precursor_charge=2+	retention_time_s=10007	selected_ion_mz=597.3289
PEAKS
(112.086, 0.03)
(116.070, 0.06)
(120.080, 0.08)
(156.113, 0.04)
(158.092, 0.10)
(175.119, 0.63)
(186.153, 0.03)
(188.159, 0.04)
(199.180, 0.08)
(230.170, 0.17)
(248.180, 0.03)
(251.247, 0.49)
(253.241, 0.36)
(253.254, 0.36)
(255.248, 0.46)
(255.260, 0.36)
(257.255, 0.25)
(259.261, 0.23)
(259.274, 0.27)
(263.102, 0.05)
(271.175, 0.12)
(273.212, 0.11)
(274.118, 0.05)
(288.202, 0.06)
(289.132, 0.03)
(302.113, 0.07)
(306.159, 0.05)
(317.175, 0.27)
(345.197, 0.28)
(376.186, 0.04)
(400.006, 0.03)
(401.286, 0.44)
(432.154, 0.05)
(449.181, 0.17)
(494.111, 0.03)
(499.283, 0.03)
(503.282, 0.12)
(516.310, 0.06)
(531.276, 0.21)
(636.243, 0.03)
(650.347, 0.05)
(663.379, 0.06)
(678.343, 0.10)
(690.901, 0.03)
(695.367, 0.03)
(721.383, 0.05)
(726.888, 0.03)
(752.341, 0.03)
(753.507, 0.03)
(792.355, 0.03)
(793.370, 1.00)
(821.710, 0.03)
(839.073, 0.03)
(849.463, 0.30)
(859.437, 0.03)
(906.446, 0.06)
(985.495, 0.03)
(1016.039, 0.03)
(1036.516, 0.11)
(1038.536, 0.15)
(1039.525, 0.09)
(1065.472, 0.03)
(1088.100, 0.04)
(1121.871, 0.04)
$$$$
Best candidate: [TMT6plex]-DWFDLIR (very high, 99%)
Chemical formula: C54[13C]4H85N12[15N]O14
Calculated mass: 1192.6443 Da
Precursor mass error: -0.9 ppm
Backbone bonds with an ion: 6 of 6
From protein: U3 small nucleolar RNA-associated protein 19 (MGAL_10B074405, A0A8B6CMH0)
Residues: 477-483
Taxon: Mytilus galloprovincialis
Order taken from the database: none
Identified fragments:
ion	m/z
immonium R-NH3	112.086
immonium F	120.080
y1-NH3	158.092
y1	175.119
tag ion	230.170
FD internal	263.102
y2-NH3	271.175
y2	288.202
b1	345.197
FDL internal	376.186
y3	401.286
WFD internal	449.181
y4-NH3	499.283
a2	503.282
y4	516.310
b2	531.276
a3	650.347
y5	663.379
b3	678.343
b4	793.370
y6	849.463
b5	906.446

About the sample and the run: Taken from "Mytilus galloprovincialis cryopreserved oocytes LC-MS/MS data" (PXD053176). The sample was obtained from Mytilus galloprovincialis. Conditions of this sample: material: oocytes; multiplexed conditions: seawater control, DMSO 1.5 M, ethylene glycol 1.5 M, each cryoprotectant with flash freezing or monitored slow freezing; fraction: 7. Digestion protease: trypsin. Data acquired on LTQ Orbitrap Elite.